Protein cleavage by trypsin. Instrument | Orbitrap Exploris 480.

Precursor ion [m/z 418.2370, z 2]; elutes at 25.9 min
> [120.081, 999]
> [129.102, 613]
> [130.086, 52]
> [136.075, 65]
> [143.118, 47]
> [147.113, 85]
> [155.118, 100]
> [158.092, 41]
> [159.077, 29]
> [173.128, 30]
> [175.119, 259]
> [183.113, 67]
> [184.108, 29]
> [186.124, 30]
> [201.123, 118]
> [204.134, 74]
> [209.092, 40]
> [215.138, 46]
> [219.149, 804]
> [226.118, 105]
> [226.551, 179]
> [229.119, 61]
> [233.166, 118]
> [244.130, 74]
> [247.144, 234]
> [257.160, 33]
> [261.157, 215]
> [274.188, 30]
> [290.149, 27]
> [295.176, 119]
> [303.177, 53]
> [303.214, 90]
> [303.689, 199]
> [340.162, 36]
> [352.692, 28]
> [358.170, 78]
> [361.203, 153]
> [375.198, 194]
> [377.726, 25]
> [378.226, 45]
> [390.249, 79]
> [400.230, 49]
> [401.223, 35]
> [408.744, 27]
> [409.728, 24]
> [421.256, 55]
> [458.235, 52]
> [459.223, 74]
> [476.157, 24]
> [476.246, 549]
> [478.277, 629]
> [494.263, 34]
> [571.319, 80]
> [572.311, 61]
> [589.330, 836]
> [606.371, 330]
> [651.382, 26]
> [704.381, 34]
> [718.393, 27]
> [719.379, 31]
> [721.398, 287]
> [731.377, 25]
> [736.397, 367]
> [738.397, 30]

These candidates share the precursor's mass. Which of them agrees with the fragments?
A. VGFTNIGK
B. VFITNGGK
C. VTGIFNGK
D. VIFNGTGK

B, i.e. VFITNGGK.

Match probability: 0.99
Interpreted peaks: 120.081 imm F, 589.330 y(6), 219.149 a(2), 129.102 y(1)-H2O, 476.246 y(5), 736.397 y(7), 247.144 b(2), 261.157 y(3), 375.198 y(4), 147.113 y(1), 571.319 y(6)-H2O, 358.170 y(4)-NH3, 204.134 y(2), 244.130 y(3)-NH3, 459.223 y(5)-NH3, 130.086 y(1)-NH3, 458.235 y(5)-H2O, 215.138 int IT, 719.379 y(7)-NH3, 186.124 y(2)-H2O, 718.393 y(7)-H2O, 409.728 precursor-NH3²⁺